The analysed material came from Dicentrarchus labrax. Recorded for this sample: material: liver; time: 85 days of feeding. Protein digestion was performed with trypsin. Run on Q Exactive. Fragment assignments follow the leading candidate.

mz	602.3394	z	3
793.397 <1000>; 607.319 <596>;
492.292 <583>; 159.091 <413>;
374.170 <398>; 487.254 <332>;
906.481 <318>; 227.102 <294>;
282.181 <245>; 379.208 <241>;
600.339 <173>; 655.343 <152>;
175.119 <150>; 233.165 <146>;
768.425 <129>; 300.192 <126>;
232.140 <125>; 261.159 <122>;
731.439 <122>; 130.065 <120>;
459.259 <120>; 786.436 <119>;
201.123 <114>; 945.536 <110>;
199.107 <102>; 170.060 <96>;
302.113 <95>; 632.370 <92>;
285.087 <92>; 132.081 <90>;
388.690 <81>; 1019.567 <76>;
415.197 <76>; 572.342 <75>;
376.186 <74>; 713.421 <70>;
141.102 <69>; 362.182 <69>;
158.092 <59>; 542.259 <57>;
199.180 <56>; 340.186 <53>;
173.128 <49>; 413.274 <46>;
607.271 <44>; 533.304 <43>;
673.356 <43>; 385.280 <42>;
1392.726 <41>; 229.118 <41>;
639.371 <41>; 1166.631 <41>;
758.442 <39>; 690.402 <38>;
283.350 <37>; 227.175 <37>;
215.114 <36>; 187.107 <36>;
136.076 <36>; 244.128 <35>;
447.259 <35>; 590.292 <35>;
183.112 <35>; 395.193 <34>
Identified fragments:
y1-NH3: 158.092
immonium W: 159.091
a2: 173.128
y1: 175.119
b2-H2O: 183.112
int SV: 187.107
int PE-CO: 199.107
int LI-CO: 199.180
b2: 201.123
y2-NH3: 215.114
int PE: 227.102
int LI: 227.175
int DL: 229.118
y2: 232.140
int FL-CO: 233.165
int FL: 261.159
b3-H2O: 282.181
b3: 300.192
int WD: 302.113
int LPE: 340.186
y3-NH3: 362.182
int PEF: 374.170
int DLF: 376.186
y3: 379.208
a4: 385.280
y6-NH3^2: 388.690
b4: 413.274
int IWD: 415.197
int LPEF: 487.254
y4: 492.292
y5-NH3: 590.292
int PEFLI: 600.339
y5: 607.319
b6: 639.371
a7: 758.442
b7-H2O: 768.425
b7: 786.436
y6: 793.397
y7: 906.481
y8: 1019.567
y9: 1166.631
y11: 1392.726
Candidate peptides:
1. LSVLPEFLIWDLFGR (confidence 0.99)
PTMs: none; Error: +2.2 ppm; Matched intensity: 81%; Backbone bonds with an ion: 12 of 14; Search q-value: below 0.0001; Neutral mass: 1803.996 Da